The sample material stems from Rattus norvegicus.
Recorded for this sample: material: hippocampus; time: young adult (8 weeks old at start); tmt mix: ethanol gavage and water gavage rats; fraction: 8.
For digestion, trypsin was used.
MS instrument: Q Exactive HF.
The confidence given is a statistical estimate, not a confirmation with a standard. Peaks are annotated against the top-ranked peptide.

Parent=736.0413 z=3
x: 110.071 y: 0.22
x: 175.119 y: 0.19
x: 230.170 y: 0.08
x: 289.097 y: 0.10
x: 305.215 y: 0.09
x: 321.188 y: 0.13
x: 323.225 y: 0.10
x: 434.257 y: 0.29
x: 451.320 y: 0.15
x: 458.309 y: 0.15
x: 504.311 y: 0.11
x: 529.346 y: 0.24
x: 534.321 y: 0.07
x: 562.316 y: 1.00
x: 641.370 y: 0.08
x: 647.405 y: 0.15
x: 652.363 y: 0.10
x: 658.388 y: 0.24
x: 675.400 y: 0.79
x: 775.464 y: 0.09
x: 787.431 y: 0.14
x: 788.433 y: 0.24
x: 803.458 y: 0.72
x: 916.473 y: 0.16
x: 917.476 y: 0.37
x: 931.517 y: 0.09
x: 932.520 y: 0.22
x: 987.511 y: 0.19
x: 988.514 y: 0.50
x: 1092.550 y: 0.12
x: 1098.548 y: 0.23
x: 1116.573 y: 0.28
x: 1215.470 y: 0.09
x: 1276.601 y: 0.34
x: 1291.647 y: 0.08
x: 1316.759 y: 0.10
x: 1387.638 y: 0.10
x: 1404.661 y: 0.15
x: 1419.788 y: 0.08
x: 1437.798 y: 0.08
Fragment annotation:
175.119 y1
458.309 y4
529.346 y5
658.388 y6
787.431 y7
916.473 y8
987.511 y9
434.257 b1
562.316 b2
675.400 b3
803.458 b4
931.517 b5
321.188 y6-NH3(2+)
1098.548 y10-NH3
534.321 a2
647.405 a3
775.464 a4
289.097 int QC(cam)
305.215 tag ion
Matches:
* (tmtpro)-EQLQQC(cam)QAEEEAGLLR, probability 99%
Mods: a TMTpro tag on the N-terminus and carbamidomethylation on C6
Chemical formula: C85[13C]7H153N25[15N]2O33S
Calculated mass: 2205.1020 Da
Intensity explained: 58%
Protein match: Serine/threonine-protein kinase TAO2 (Taok2, Q9JLS3)
Location: 620-635
Neutral mass: 2205.102 Da